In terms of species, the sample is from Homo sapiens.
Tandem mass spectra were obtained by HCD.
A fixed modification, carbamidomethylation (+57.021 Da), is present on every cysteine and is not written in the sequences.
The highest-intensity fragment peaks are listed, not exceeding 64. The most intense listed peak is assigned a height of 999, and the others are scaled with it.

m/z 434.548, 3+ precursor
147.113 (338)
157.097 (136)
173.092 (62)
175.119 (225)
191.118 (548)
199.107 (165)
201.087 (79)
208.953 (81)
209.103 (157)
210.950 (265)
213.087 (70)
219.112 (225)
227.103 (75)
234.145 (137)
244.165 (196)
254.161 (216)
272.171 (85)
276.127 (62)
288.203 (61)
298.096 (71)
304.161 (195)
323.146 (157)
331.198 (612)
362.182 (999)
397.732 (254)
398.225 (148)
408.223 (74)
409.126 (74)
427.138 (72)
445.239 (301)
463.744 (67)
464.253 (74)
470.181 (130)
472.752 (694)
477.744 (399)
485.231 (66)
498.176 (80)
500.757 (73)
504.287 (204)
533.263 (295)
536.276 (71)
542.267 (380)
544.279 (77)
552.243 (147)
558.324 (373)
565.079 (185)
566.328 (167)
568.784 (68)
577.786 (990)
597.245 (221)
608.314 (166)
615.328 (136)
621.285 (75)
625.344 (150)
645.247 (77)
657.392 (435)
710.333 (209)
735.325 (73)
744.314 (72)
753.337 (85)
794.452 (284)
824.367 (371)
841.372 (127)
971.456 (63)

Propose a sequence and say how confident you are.
FAECHVINPSK
Probability correct: 99%

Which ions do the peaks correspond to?
y1 (147.11) | y3-H2O++ (157.10) | int(AE-CO) (173.09) | a2 (191.12) | int(AE) (201.09) | b2 (219.11) | y2 (234.15) | int(CH) (298.10) | y3 (331.20) | y7++ (397.73) | int(ECH-H2O) (409.13) | int(ECH) (427.14) | y4 (445.24) | y8++ (477.74) | int(AECH) (498.18) | y9-H2O++ (533.26) | y9++ (542.27) | y5 (558.32) | y10-H2O++ (568.78) | y10++ (577.79) | b5 (645.25) | y6 (657.39) | b6 (744.31) | y7 (794.45)

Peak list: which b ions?
b2, b5 and b6.

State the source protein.
E3 ubiquitin-protein ligase ARIH1 (ARIH1, Q9Y4X5), residues 158 to 168.

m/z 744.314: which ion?
The signal at m/z 744.314 corresponds to b6, namely the first 6 residues (FAECHV), charge 1+.